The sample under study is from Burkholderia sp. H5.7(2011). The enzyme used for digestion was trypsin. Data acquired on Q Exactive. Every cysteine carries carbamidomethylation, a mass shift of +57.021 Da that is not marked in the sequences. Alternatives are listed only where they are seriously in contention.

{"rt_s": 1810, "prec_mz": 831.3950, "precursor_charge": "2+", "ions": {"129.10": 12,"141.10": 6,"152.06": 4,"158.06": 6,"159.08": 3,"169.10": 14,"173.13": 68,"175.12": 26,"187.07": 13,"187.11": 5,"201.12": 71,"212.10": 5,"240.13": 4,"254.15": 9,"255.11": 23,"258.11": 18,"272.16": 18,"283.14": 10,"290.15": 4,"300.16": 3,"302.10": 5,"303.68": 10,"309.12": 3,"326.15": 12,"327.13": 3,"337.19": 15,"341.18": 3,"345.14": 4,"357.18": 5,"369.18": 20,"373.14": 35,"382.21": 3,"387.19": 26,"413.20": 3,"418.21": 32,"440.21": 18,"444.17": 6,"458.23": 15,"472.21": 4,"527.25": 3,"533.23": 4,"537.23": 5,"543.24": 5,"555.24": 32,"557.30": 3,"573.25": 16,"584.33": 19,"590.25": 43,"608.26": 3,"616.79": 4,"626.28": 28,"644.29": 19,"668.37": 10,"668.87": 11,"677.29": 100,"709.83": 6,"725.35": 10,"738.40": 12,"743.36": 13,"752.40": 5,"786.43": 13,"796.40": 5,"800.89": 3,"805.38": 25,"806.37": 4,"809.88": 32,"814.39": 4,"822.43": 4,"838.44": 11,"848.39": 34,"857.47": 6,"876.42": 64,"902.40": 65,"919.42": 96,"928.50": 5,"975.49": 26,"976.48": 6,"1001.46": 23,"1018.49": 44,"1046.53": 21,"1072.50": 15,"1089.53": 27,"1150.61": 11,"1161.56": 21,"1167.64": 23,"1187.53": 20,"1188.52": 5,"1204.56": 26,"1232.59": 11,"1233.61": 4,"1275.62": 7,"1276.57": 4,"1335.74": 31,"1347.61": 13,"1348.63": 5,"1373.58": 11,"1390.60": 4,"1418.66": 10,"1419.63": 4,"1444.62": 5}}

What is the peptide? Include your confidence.
1. SLADADAVAK(carb)SGDQDR: strong

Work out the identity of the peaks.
[(175.12, "y1"), (290.15, "y2"), (418.21, "y3"), (533.23, "y4"), (590.25, "y5"), (677.29, "y6"), (848.39, "y7"), (919.42, "y8"), (1018.49, "y9"), (1089.53, "y10"), (1204.56, "y11"), (201.12, "b2"), (272.16, "b3"), (387.19, "b4"), (458.23, "b5"), (573.25, "b6"), (644.29, "b7"), (743.36, "b8"), (814.39, "b9"), (902.40, "y8-NH3"), (1001.46, "y9-NH3"), (1072.50, "y10-NH3"), (1187.53, "y11-NH3"), (1444.62, "y14-NH3"), (254.15, "b3-H2O"), (369.18, "b4-H2O"), (440.21, "b5-H2O"), (555.24, "b6-H2O"), (626.28, "b7-H2O"), (725.35, "b8-H2O"), (173.13, "a2"), (159.08, "int(AD-CO)"), (187.07, "int(AD)"), (258.11, "int(ADA)"), (300.16, "int(LAD)"), (302.10, "int(DAD)"), (357.18, "int(ADAV)"), (373.14, "int(ADAD)")]

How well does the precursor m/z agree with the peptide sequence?
With a calculated m/z of 831.3899, the error comes to +6.1 ppm.